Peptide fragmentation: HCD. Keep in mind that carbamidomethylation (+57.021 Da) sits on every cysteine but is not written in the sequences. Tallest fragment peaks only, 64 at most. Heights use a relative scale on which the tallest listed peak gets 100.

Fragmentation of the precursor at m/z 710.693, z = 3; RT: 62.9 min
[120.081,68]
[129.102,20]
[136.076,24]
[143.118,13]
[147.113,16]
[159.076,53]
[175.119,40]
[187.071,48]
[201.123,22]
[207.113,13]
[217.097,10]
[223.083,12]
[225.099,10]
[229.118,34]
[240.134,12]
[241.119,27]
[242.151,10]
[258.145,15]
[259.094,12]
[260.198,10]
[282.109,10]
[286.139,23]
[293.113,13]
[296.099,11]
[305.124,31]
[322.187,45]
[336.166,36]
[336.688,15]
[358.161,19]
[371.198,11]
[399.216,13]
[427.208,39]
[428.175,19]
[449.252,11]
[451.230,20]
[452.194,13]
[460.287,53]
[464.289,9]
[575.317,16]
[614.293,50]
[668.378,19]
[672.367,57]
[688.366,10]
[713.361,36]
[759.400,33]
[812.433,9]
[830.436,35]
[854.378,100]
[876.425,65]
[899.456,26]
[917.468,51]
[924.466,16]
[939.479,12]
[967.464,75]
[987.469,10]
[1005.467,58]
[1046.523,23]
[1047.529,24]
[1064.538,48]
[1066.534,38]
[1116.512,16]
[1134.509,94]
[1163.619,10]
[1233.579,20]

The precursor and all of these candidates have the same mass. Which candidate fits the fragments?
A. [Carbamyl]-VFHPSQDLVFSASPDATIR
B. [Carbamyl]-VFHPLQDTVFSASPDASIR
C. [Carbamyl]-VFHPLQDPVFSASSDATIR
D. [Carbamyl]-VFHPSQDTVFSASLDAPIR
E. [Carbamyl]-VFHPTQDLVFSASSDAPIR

A, [Carbamyl]-VFHPSQDLVFSASPDATIR. Matches (b and y ions) = 13 for A, 2 for B, 4 for C, 3 for D and 2 for E.

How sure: confident
Fragment ions: 120.08: imm(F); 159.08: int(SA); 175.12: y1+; 187.07: int(DA); 201.12: int(DL-CO); 229.12: int(DL); 336.69: y6++; 371.20: y7-H2O++; 399.22: a3+; 427.21: b3+; 428.18: int(PSQD); 460.29: y4+; 575.32: y5+; 672.37: y6+; 759.40: y7+; 812.43: y8-H2O+; 830.44: y8+; 854.38: b7+; 899.46: y9-H2O+; 917.47: y9+; 967.46: b8+; 1046.52: y10-H2O+; 1047.53: y10-H2O+ M+1; 1064.54: y10+; 1066.53: b9+